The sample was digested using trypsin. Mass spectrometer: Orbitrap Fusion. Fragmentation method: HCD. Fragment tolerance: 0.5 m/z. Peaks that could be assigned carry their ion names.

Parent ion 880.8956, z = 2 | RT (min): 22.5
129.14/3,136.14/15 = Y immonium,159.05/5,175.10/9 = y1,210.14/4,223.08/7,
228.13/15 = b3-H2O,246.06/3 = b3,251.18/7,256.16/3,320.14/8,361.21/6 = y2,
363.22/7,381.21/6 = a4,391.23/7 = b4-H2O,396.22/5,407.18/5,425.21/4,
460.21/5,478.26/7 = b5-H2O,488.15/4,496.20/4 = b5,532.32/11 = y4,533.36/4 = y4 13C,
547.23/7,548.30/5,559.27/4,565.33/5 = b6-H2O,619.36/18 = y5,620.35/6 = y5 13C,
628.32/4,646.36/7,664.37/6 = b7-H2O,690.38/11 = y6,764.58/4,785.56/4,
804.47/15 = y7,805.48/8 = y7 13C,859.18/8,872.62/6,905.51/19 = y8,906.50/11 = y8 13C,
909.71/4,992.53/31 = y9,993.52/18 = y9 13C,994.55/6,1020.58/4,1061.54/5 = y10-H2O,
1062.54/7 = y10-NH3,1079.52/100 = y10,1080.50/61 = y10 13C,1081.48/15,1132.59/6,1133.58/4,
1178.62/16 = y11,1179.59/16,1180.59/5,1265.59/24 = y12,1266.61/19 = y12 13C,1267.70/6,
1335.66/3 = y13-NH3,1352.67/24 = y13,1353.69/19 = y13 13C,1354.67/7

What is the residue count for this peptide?
Length: 17 residues.

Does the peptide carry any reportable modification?
The answer is no.

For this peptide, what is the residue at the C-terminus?
That is arginine (R).

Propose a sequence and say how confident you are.
ASSYSSVSSTNASGNWR
How sure: 0.99

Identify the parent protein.
FERM domain-containing protein 4B (Frmd4b, Q920B0), residues 946 to 962.